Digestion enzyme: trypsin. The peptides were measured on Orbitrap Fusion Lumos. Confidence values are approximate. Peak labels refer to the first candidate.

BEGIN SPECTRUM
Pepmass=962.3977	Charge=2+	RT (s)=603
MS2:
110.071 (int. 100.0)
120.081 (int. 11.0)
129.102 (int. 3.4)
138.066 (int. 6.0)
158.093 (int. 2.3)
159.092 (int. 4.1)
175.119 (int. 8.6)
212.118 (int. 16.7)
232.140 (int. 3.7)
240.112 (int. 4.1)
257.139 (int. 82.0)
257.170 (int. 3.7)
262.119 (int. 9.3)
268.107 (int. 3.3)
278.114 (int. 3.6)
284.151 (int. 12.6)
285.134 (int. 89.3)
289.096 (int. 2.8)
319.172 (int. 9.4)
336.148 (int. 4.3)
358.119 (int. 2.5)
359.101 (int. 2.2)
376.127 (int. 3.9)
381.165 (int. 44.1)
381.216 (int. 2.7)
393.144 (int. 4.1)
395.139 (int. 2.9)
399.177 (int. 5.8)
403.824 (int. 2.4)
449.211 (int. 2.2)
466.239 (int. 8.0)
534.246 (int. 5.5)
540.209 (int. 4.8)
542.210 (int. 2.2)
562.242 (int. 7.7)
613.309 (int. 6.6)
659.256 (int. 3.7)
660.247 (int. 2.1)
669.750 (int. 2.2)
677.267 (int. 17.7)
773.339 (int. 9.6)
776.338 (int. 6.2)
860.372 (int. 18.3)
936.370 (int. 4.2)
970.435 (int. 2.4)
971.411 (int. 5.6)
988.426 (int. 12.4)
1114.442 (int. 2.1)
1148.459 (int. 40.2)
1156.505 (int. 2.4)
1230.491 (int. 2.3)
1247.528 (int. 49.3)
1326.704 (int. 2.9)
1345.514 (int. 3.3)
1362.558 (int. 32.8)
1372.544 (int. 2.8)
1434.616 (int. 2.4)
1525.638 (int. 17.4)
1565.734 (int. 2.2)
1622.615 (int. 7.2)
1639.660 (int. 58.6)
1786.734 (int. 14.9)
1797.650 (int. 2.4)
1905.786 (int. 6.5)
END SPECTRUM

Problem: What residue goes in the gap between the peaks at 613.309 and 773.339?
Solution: Delta = 160.030; match: cysteine (C) with carbamidomethylation (residue mass 160.031).

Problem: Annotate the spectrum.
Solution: [(110.071, "immonium H"), (120.081, "immonium F"), (158.093, "y1-NH3"), (175.119, "y1"), (232.140, "y2"), (257.139, "a2"), (262.119, "int(FN)"), (278.114, "int(NY)"), (285.134, "b2"), (289.096, "int(C[Carbamidomethyl]Q)"), (319.172, "y3"), (358.119, "int(C[Carbamidomethyl]QS-H2O)"), (376.127, "int(C[Carbamidomethyl]QS)"), (381.165, "b3-H2O"), (395.139, "int(SC[Carbamidomethyl]F)"), (399.177, "b3"), (449.211, "y4-NH3"), (466.239, "y4"), (534.246, "a4"), (540.209, "int(FNYD)"), (542.210, "int(SC[Carbamidomethyl]FF)"), (562.242, "b4"), (613.309, "y5"), (659.256, "b5-H2O"), (677.267, "b5"), (773.339, "y6"), (776.338, "b6"), (860.372, "y7"), (936.370, "b7"), (971.411, "y8-NH3"), (988.426, "y8"), (1148.459, "y9"), (1230.491, "y10-NH3"), (1247.528, "y10"), (1362.558, "y11"), (1639.660, "y13"), (1786.734, "y14")]

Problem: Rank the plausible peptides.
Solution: HFNYDVC[Carbamidomethyl]QSC[Carbamidomethyl]FFSGR - 0.99

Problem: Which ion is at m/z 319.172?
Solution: The ion y3 accounts for m/z 319.172: the last 3 residues (SGR), charge 1+.

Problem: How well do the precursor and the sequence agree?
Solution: Calc. m/z 962.3987, error -1.0 ppm.

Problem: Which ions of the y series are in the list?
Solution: y1, y2, y3, y4, y5, y6, y7, y8, y9, y10, y11, y13 and y14.